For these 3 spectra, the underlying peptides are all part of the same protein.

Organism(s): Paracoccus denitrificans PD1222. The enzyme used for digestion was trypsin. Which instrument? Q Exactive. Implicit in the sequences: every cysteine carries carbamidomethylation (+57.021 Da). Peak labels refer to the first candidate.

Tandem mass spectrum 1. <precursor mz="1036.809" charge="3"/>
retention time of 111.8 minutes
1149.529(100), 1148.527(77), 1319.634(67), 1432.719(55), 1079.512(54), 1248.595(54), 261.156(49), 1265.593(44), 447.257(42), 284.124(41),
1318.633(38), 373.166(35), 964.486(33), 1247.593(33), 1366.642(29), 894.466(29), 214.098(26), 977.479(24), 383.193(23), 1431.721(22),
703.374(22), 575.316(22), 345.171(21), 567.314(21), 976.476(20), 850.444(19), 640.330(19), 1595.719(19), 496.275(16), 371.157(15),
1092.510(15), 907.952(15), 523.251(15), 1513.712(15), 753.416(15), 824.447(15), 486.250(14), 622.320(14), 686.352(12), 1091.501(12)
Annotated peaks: {"261.156": "y2+ +NK", "447.257": "y4+ +SV", "575.316": "y5+ +Q", "703.374": "y6+ +Q", "850.444": "y7+ +F", "964.486": "y8+ +N", "1079.512": "y9+ +D", "1265.593": "y10+ +W", "1366.642": "y11+ +T", "1513.712": "y12+ +F", "373.166": "b2+ +WW", "486.250": "b3+ +L", "894.466": "b7+", "1595.719": "b14+", "686.352": "y6-NH3+", "1247.593": "y10-H2O+", "345.171": "a2+", "371.157": "internal-PESG"}
Top hit: WWLLSHAPESGDSEFTWDNFQQSVNK - high, 99%
Probably co-isolated: GLSPADVLAVGDGANDLDMLK [z=2] - b7+ 640.330, b8+ 753.416, b9+ 824.447, y9+ 976.476, y10+ 1091.501, y11+ 1148.527, y13+ 1318.633, y14+ 1431.721

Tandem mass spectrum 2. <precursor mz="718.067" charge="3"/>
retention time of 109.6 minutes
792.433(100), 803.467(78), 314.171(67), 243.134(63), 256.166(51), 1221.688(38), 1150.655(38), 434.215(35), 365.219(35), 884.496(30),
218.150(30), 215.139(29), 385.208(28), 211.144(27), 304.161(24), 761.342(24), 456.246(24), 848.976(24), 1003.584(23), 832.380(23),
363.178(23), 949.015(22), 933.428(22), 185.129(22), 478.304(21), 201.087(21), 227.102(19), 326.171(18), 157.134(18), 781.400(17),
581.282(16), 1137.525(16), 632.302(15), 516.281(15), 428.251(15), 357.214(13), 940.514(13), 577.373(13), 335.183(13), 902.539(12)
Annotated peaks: {"218.150": "y2+ +AK", "365.219": "y3+ +F", "478.304": "y4+ +L", "577.373": "y5+ +V", "803.467": "y7+ +PE", "902.539": "y8+ +V", "1003.584": "y9+ +T", "1150.655": "y10+ +F", "1221.688": "y11+ +A", "792.433": "y15++", "848.976": "y16++ +L", "884.496": "y17++ +A", "949.015": "y18++ +E", "256.166": "b3+ +AAL", "385.208": "b4+ +E", "456.246": "b5+ +A", "357.214": "a4+", "428.251": "a5+", "157.134": "internal-AL-CO", "185.129": "internal-AL", "201.087": "internal-EA", "211.144": "internal-LP", "215.139": "internal-LE-CO", "227.102": "internal-PE", "243.134": "internal-LE", "314.171": "internal-ALE", "326.171": "internal-VPE", "363.178": "internal-PAGH", "434.215": "internal-PAGHA", "581.282": "internal-PAGHAF"}
Top hit: AALEALPAGHAFTVPEVLFAK - high, 99%
Probably co-isolated: SPAFILNQFGFTAENVDER [z=3] - y2+ 304.161, b5+ 516.281, y5+ 632.302, y6+ 761.342, y7+ 832.380, y8+ 933.428, y10+ 1137.525

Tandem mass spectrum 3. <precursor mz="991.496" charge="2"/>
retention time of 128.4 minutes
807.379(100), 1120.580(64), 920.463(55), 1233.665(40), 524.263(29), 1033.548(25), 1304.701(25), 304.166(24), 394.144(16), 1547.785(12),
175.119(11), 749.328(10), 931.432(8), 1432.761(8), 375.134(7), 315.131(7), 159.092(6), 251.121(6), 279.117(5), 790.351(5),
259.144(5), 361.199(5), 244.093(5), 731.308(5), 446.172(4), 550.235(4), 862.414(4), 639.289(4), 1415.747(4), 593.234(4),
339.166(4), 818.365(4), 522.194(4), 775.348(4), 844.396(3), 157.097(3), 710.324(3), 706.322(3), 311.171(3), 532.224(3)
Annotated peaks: {"175.119": "y1+ +R", "361.199": "y2+ +W", "524.263": "y3+ +Y", "639.289": "y4+ +D", "710.324": "y5+ +A", "807.379": "y6+ +P", "920.463": "y7+ +L", "1033.548": "y8+ +I", "1120.580": "y9+ +S", "1233.665": "y10+ +L", "1304.701": "y11+ +A", "1432.761": "y12+ +Q", "1547.785": "y13+ +D", "157.097": "b2+ +GV", "304.166": "b3+ +F", "550.235": "b5+ +MD", "749.328": "b7+ +QA", "862.414": "b8+ +L", "790.351": "y6-NH3+", "532.224": "b5-H2O+", "844.396": "b8-H2O+", "931.432": "b9-H2O+", "244.093": "internal-DQ", "251.121": "internal-FM-CO", "279.117": "internal-FM", "315.131": "internal-DQA", "375.134": "internal-MDQ", "394.144": "internal-FMD", "446.172": "internal-MDQA", "159.092": "imm. W"}
Top hit: GVFMDQALSILPADYWR - high, 99%

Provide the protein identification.
Methionine--tRNA ligase (metG, A1B3P3).

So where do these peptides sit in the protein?
GVFMDQALSILPADYWR (354-370), WWLLSHAPESGDSEFTWDNFQQSVNK (371-396), AALEALPAGHAFTVPEVLFAK (534-554).

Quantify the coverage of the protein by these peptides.
They cover 64 of 572 residues (11%).